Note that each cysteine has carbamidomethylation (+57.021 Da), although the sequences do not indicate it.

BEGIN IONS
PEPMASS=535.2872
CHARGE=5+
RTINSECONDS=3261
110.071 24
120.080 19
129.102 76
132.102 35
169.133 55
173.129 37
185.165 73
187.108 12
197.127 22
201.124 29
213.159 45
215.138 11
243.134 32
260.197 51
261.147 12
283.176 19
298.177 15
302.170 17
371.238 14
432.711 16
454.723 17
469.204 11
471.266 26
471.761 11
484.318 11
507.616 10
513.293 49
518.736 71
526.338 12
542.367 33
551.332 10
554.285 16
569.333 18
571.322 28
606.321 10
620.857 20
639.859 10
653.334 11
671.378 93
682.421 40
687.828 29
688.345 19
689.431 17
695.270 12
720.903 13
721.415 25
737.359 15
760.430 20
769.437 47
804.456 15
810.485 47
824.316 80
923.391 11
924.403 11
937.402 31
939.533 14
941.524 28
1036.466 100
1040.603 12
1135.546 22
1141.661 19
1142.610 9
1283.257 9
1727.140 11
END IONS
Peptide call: VLEAHDAQGDVPVTVTVHDFPGKKL
ID confidence: confident
Competing matches: none in contention
Elemental formula: C120H190N32O37; Explained intensity: 63%; Backbone bonds with an ion: 15 of 24; Precursor neutral mass: 2671.400 Da
Explained peaks:
- 1036.466: b10
- 671.378: y12^2
- 185.165: a2
- 518.736: b10^2
- 169.133: int. VP-28
- 260.197: y2
- 513.293: y14^3
- 769.437: y14^2
- 213.159: b2
- 173.129: int. VT-28
- 132.102: y1
- 542.367: y5
- 243.134: int. LE
- 201.124: int. VT
- 571.322: y10^2
- 941.524: y8
- 471.266: y8^2
- 110.071: imm H
- 197.127: int. VP
- 1135.546: b11
- 760.430: y14-18^2
- 620.857: y11^2
- 283.176: int. PGK
- 120.080: imm F
- 689.431: y6
- 302.170: int. TVT
- 432.711: b8^2
- 298.177: int. PVT
- 804.456: y7
- 720.903: y13^2
- 1040.603: y9
- 215.138: int. LE-28

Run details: The analysed material came from Homo sapiens. Tandem mass spectra were obtained by HCD.